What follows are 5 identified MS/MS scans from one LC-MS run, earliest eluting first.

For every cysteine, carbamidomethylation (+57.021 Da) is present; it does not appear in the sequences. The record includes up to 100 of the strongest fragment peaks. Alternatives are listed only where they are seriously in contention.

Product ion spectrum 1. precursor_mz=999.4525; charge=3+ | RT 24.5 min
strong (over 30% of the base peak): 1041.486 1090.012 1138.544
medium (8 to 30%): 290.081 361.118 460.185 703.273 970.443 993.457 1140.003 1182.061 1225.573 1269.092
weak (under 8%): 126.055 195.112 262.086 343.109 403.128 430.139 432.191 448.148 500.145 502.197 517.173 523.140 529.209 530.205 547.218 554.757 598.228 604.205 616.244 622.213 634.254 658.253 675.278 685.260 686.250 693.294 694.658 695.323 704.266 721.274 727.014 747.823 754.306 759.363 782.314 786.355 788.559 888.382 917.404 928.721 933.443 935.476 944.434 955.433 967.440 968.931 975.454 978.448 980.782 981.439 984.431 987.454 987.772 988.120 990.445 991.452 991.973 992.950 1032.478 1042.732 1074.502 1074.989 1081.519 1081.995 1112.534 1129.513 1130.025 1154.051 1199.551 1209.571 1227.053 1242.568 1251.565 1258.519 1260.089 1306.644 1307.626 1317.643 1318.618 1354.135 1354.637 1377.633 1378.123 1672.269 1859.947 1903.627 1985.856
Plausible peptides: {"CEAVSSSPPPPPCAQNPLHPSPSHSACK": "90%"}
Peaks accounted for: 195.11 (int(PP)), 262.09 (a2), 290.08 (b2), 343.11 (b3-H2O), 361.12 (b3), 432.19 (a4), 460.19 (b4), 529.21 (b5-H2O), 547.22 (b5), 616.24 (b6-H2O), 634.25 (b6), 703.27 (b7-H2O), 721.27 (b7), 786.36 (y7), 944.43 (y17(2+)), 970.44 (y9), 992.95 (y18(2+)), 993.46 (precursor-H2O(3+)), 1032.48 (y19-H2O(2+)), 1041.49 (y19(2+)), 1090.01 (y20(2+)), 1130.03 (y21-NH3(2+)), 1138.54 (y21(2+)), 1182.06 (y22(2+)), 1225.57 (y23(2+)), 1260.09 (y24-H2O(2+)), 1269.09 (y24(2+)), 1317.64 (y12), 1318.62 (y25(2+)), 1354.14 (y26(2+))

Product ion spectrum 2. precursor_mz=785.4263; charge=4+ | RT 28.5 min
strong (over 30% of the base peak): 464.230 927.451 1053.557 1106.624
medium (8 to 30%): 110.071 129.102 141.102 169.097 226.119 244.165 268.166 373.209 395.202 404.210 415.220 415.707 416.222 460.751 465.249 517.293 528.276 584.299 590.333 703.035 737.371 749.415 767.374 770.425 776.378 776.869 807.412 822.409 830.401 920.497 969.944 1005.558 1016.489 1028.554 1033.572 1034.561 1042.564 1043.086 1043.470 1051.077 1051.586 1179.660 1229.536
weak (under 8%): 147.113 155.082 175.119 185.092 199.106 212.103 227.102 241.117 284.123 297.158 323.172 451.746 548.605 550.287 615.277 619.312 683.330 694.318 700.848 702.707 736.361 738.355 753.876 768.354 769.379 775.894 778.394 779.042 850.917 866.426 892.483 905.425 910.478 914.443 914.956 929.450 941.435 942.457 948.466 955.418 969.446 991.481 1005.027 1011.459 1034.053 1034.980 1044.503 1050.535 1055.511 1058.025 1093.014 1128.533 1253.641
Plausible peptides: {"GPRPGSPSALLPGPGRPPPPPTKPPETEAQR": "90%"}
Peaks accounted for: 155.08 (b2), 175.12 (y1), 185.09 (int(SP)), 199.11 (int(PT)), 212.10 (int(GPG)), 227.10 (int(PE)), 268.17 (int(LPG)), 395.20 (b9-H2O(2+)), 404.21 (b9(2+)), 415.71 (y7(2+)), 451.75 (b10-H2O(2+)), 460.75 (b10(2+)), 464.23 (y8(2+)), 465.25 (b5), 517.29 (b11(2+)), 528.28 (y9(2+)), 702.71 (y20(3+)), 736.36 (b8), 749.42 (b16(2+)), 770.43 (b24(3+)), 807.41 (b9), 830.40 (y7), 920.50 (b10), 927.45 (y8), 1005.03 (y19(2+)), 1033.57 (b11), 1034.05 (b22-NH3(2+)), 1042.56 (b22(2+)), 1053.56 (y20(2+)), 1106.62 (b23(2+)), 1253.64 (y11)

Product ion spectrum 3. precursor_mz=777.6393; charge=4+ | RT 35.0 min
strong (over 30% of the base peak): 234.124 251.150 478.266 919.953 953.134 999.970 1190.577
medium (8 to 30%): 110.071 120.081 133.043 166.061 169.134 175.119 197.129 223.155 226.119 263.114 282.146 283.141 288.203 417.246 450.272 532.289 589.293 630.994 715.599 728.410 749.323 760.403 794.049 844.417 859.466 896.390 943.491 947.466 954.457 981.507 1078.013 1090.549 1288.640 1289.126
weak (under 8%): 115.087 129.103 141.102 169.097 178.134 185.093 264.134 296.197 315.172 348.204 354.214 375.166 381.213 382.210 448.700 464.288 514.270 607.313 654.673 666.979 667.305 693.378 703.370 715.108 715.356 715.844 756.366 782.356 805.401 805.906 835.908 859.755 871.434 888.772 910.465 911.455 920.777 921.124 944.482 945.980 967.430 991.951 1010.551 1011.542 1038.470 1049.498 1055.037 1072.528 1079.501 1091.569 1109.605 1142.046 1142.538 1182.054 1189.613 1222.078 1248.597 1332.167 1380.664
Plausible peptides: {"LHPPSPVPQGVCPAHREPLAAFCGDELR": "99%"}
Peaks accounted for: 110.07 (H immonium), 120.08 (F immonium), 133.04 (C(cam) immonium), 141.10 (int(PA-CO)), 169.10 (int(PA)), 169.13 (int(PV-CO)), 175.12 (y1), 185.09 (int(PS)), 197.13 (int(PV)), 223.16 (a2), 226.12 (int(PQ)), 251.15 (b2), 264.13 (int(PPS-H2O)), 282.15 (int(PPS)), 283.14 (int(PQG)), 288.20 (y2), 315.17 (b6(2+)), 348.20 (b3), 375.17 (y6(2+)), 381.21 (int(PSPV)), 382.21 (int(VPQG)), 417.25 (y3), 448.70 (y7(2+)), 478.27 (int(PPSPV)), 514.27 (b5-H2O), 532.29 (b5), 589.29 (y5), 666.98 (y17(3+)), 715.11 (y26(4+)), 715.36 (y26(4+)+i), 728.41 (b7), 749.32 (y6), 794.05 (y21(3+)), 835.91 (y14(2+)), 871.43 (y15(2+)), 896.39 (y7), 919.95 (y16(2+)), 920.78 (y25(3+)), 953.13 (y26(3+)), 967.43 (y8), 999.97 (y17(2+)), 1010.55 (b10), 1038.47 (y9), 1049.50 (y18(2+)), 1078.01 (y19(2+)), 1109.61 (b11), 1142.05 (y20(2+)), 1142.54 (y20(2+)+i), 1182.05 (y21-NH3(2+)), 1190.58 (y21(2+)), 1248.60 (y11), 1288.64 (b24(2+)), 1380.66 (y25(2+))

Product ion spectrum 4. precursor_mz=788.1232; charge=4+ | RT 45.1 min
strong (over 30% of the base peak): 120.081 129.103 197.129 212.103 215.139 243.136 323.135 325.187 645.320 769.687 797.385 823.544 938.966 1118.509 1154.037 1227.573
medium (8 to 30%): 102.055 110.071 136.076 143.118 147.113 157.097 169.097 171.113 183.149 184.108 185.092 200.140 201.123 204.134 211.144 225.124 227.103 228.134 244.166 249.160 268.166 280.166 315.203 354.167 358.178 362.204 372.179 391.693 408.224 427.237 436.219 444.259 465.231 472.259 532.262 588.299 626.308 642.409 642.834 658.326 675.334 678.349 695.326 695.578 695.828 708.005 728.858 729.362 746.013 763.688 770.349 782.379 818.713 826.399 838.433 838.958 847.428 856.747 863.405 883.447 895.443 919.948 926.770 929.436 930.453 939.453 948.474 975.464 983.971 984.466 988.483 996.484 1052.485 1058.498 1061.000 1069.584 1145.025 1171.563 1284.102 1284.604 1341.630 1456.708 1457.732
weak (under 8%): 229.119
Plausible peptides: {"EIEPNLFADEDSPVHGDILEFHGPEGTGK": "99%"}
Peaks accounted for: 102.06 (a1), 110.07 (H immonium), 120.08 (F immonium), 129.10 (y1-H2O), 147.11 (y1), 157.10 (int(SP-CO)), 184.11 (int(PN-CO)), 185.09 (int(SP)), 197.13 (int(PV)), 200.14 (int(NL-CO)), 201.12 (int(DI-CO)), 204.13 (y2), 212.10 (int(PN)), 215.14 (a2), 225.12 (b2-H2O), 227.10 (int(EP)), 228.13 (int(NL)), 229.12 (int(DI)), 243.14 (b2), 325.19 (int(PNL)), 354.17 (b3-H2O), 362.20 (y4), 372.18 (b3), 391.69 (y8(2+)), 465.23 (y9(2+)), 472.26 (int(PNLF)), 588.30 (y6), 626.31 (y18(3+)), 642.83 (y12(2+)), 645.32 (y7), 678.35 (b6-H2O), 728.86 (y14(2+)), 729.36 (y14(2+)+i), 746.01 (y21(3+)), 769.69 (y22(3+)), 782.38 (y8), 797.39 (y15(2+)), 818.71 (y23(3+)), 826.40 (b7-NH3), 895.44 (y17(2+)), 926.77 (y26(3+)), 929.44 (y9), 930.45 (y18-NH3(2+)), 938.97 (y18(2+)), 996.48 (y19(2+)), 1052.49 (y20-NH3(2+)), 1058.50 (y10), 1061.00 (y20(2+)), 1118.51 (y21(2+)), 1145.03 (y22-H2O(2+)), 1154.04 (y22(2+)), 1171.56 (y11), 1227.57 (y23(2+)), 1284.10 (y24(2+)), 1284.60 (y24(2+)+i), 1456.71 (y14)

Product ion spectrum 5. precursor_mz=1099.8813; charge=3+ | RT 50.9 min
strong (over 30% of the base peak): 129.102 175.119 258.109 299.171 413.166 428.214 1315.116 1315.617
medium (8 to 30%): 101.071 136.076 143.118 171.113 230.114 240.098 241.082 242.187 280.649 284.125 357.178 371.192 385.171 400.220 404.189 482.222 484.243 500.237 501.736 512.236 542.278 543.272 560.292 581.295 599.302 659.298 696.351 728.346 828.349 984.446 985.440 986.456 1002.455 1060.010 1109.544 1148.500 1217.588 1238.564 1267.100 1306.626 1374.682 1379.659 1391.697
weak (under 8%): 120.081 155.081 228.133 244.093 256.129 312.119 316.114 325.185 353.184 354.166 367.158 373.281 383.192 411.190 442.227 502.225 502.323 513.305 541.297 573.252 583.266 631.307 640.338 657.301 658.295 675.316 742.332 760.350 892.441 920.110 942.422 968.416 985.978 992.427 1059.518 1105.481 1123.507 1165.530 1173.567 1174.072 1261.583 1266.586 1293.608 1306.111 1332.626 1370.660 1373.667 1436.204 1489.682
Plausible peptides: {"AVQEIKPGEEVFTSYIDLLYPTEDRNDR": "99%"}
Peaks accounted for: 101.07 (Q immonium), 120.08 (F immonium), 136.08 (Y immonium), 143.12 (a2), 155.08 (int(PG)), 171.11 (b2), 175.12 (y1), 228.13 (int(VQ)), 230.11 (int(QE-CO)), 240.10 (int(QE-H2O)), 242.19 (int(IK)), 258.11 (int(QE)), 280.65 (y4(2+)), 284.13 (int(PGE)), 299.17 (b3), 316.11 (int(GEE)), 353.18 (int(QEI-H2O)), 357.18 (int(VQE)), 371.19 (int(QEI)), 400.22 (a4), 404.19 (y3), 411.19 (b4-NH3), 413.17 (int(PGEE)), 428.21 (b4), 501.74 (y8(2+)), 502.23 (int(TEDR)), 512.24 (int(PGEEV)), 513.31 (a5), 541.30 (b5), 542.28 (y4-H2O), 560.29 (y4), 583.27 (y9(2+)), 657.30 (y5-H2O), 658.30 (y5-NH3), 675.32 (y5), 696.35 (y11(2+)), 984.45 (y8-H2O), 985.44 (y8-NH3), 985.98 (y16(2+)), 1002.46 (y8), 1059.52 (y17(2+)), 1060.01 (y17(2+)+i), 1148.50 (y9-NH3), 1165.53 (y9), 1173.57 (y19(2+)), 1174.07 (y19(2+)+i), 1261.58 (y10-NH3), 1266.59 (y21(2+)), 1306.11 (y22-H2O(2+)), 1306.63 (y22-NH3(2+)), 1315.12 (y22(2+)), 1315.62 (y22(2+)+i), 1370.66 (y23-NH3(2+)), 1373.67 (y11-H2O), 1374.68 (y11-NH3), 1391.70 (y11), 1489.68 (y12-NH3)

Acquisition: Experimental condition: run type: standard. Spectra were acquired by HCD fragmentation. Material: synthetic peptides.